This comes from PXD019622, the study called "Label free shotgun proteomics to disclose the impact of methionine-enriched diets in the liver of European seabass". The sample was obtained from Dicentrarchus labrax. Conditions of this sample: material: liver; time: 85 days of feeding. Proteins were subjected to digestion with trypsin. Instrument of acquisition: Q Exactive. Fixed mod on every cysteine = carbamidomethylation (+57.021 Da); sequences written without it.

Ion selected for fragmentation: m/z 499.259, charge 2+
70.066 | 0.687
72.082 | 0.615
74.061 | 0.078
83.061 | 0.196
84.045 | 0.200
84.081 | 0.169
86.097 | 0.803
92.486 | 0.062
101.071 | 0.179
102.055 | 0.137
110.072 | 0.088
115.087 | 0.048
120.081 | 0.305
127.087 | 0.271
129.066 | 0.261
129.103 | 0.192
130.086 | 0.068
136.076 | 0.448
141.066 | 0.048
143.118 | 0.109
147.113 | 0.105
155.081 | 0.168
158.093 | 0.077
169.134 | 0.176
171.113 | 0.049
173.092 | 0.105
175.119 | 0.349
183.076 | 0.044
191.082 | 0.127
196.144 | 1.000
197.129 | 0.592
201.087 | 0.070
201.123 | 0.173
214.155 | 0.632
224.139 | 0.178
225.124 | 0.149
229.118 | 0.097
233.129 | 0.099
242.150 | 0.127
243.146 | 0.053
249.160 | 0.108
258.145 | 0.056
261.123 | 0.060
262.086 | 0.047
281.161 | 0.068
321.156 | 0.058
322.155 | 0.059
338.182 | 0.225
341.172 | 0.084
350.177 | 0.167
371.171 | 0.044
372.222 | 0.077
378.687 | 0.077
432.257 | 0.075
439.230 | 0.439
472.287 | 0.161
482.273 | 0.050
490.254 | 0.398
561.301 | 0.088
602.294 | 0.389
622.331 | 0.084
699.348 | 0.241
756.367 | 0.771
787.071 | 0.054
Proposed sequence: QIGPYTYR
Certainty: high
Not ruled out: nothing close
Modifications: none; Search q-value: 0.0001; Species: Dicentrarchus labrax; Precursor neutral mass: 996.503 Da
Matched peaks: 70.07 = imm(P); 74.06 = imm(T); 84.05 = imm(Q-NH3); 86.10 = imm(L/I); 101.07 = a(1); 127.09 = int(GP-CO); 136.08 = imm(Y); 143.12 = int(IG-CO); 155.08 = int(GP); 158.09 = y(1)-NH3; 171.11 = int(IG); 175.12 = y(1); 214.16 = a(2); 224.14 = b(2)-H2O; 225.12 = b(2)-NH3; 233.13 = int(PY-CO); 242.15 = b(2); 261.12 = int(PY); 281.16 = b(3)-H2O; 321.16 = y(2)-NH3; 338.18 = y(2); 341.17 = y(5)-H2O++; 350.18 = y(5)++; 378.69 = y(6)++; 439.23 = y(3); 490.25 = parent-H2O++; 602.29 = y(4); 699.35 = y(5); 756.37 = y(6)